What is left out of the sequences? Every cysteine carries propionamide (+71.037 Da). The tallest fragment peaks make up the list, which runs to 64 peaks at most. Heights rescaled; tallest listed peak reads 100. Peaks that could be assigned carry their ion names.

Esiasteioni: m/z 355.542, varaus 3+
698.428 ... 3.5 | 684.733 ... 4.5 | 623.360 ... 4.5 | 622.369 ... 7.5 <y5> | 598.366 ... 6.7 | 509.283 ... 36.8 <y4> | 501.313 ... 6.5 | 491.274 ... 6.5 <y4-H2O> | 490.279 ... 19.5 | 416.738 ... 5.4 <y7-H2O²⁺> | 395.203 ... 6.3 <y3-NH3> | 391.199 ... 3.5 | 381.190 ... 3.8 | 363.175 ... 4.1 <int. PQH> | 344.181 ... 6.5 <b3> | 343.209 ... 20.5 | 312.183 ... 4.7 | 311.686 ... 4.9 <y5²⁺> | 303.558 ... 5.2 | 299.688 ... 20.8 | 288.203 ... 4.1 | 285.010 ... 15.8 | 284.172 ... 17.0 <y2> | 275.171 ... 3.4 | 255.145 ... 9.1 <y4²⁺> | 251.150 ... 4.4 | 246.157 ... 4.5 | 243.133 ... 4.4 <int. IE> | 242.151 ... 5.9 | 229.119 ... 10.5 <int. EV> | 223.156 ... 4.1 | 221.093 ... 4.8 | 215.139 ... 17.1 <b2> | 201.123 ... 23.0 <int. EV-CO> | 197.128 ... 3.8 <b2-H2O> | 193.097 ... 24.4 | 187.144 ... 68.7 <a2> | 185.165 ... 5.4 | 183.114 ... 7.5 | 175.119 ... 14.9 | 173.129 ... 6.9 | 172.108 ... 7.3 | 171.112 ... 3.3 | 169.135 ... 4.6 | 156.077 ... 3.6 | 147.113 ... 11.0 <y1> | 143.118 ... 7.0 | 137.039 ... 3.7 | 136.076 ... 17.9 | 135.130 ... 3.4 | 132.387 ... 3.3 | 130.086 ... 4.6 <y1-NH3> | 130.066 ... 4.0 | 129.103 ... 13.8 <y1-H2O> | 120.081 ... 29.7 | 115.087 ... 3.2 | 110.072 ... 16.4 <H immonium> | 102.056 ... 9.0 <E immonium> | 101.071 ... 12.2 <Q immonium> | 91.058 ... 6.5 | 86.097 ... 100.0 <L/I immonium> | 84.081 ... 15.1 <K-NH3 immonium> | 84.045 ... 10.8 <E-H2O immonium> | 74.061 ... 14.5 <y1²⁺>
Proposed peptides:
#1 TIEVLPQHK [99%]
Modifications: none
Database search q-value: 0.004
Protein match: Acyl-CoA dehydrogenase family member 11 (ACAD11, Q0P5G8)
Taxon: Bos taurus
Neutral mass: 1063.604 Da
Peptide ends: one end was not made by the enzyme
Order not shown by the fragments: T1-I2, P6-Q7

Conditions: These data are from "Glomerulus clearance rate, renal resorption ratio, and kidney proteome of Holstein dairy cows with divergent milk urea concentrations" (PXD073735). Organism of origin: Bos taurus. The digest was prepared with trypsin. Analysis was carried out on Q Exactive HF.